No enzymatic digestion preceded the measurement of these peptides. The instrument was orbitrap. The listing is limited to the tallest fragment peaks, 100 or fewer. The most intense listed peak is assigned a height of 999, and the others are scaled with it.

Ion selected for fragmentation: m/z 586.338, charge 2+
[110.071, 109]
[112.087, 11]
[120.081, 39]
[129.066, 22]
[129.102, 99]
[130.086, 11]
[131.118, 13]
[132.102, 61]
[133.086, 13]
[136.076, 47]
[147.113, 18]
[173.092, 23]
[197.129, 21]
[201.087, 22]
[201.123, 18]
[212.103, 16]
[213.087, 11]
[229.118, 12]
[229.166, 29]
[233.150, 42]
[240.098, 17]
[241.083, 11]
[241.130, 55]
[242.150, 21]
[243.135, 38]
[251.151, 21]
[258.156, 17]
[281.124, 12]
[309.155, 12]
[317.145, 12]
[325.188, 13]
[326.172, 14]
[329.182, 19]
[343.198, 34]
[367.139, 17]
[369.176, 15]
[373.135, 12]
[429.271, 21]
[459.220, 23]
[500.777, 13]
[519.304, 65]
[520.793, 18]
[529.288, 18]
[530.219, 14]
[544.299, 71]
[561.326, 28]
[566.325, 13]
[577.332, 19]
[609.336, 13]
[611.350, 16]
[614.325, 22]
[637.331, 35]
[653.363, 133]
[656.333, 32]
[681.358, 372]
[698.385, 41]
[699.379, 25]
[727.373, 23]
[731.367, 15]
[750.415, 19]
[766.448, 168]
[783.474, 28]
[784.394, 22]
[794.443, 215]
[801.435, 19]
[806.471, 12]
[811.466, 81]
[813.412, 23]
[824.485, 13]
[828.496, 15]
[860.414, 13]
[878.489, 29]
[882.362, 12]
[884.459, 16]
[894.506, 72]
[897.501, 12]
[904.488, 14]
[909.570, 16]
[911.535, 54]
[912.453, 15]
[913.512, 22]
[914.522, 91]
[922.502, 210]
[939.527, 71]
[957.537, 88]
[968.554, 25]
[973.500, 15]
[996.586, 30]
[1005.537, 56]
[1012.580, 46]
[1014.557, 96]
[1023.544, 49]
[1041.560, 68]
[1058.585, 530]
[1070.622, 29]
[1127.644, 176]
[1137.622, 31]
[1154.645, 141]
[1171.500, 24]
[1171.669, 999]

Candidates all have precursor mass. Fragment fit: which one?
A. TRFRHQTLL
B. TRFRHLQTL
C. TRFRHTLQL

B; TRFRHLQTL.

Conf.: very strong
Fragment annotation: [(110.071, "Imm-H"), (112.087, "Imm-R-NH3"), (120.081, "Imm-F"), (132.102, "y1"), (233.150, "y2"), (241.130, "b2-NH3"), (258.156, "b2"), (343.198, "y3-H2O"), (520.793, "b8²⁺"), (544.299, "b4-NH3"), (561.326, "b4"), (577.332, "parent-H2O²⁺"), (611.350, "y5"), (681.358, "b5-NH3"), (698.385, "b5"), (783.474, "a6"), (794.443, "b6-NH3"), (811.466, "b6"), (897.501, "y7-NH3"), (911.535, "a7"), (914.522, "y7"), (922.502, "b7-NH3"), (939.527, "b7"), (1023.544, "b8-NH3"), (1070.622, "y8"), (1171.669, "parent")]
Probably co-isolated: AELEGRQEEL (2+), giving b2 201.087, b6 656.333, y6 731.367, b7 784.394, y7 860.414, y8 973.500